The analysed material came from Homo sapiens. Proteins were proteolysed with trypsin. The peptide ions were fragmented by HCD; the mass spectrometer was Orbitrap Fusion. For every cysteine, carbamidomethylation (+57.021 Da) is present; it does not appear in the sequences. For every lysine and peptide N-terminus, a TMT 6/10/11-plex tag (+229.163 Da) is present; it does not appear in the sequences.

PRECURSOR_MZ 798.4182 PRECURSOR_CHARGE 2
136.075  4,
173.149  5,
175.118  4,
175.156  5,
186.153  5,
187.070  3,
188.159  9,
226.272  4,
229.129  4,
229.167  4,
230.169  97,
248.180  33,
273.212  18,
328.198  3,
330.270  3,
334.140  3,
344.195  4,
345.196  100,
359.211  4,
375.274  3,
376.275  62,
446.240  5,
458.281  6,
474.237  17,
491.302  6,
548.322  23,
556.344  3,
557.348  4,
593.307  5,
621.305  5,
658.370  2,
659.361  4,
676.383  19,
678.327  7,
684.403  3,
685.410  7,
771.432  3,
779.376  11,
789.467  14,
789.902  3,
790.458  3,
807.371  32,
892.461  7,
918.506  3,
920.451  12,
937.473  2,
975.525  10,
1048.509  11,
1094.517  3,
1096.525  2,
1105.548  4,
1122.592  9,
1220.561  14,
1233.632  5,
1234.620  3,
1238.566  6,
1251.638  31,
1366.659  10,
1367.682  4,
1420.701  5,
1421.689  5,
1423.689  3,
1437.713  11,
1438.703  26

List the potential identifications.
N(deam)EFGEIQGDK [0.99]

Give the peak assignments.
376.28 -> y1; 491.30 -> y2; 548.32 -> y3; 676.38 -> y4; 789.47 -> y5; 918.51 -> y6; 975.53 -> y7; 1122.59 -> y8; 1251.64 -> y9; 345.20 -> b1; 474.24 -> b2; 621.31 -> b3; 678.33 -> b4; 807.37 -> b5; 920.45 -> b6; 1048.51 -> b7; 1220.56 -> b9; 658.37 -> y4-H2O; 659.36 -> y4-NH3; 1233.63 -> y9-H2O; 1234.62 -> y9-NH3; 446.24 -> a2; 593.31 -> a3; 779.38 -> a5; 892.46 -> a6; 789.90 -> parent-NH3 2+; 187.07 -> internal-GE; 334.14 -> internal-EFG; 230.17 -> intact tag

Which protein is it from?
Protein-glutamine gamma-glutamyltransferase 2 (TGM2, P21980), residues 318 to 327.

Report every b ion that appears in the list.
b1, b2, b3, b4, b5, b6, b7 and b9.

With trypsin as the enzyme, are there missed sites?
Missed cleavages: none.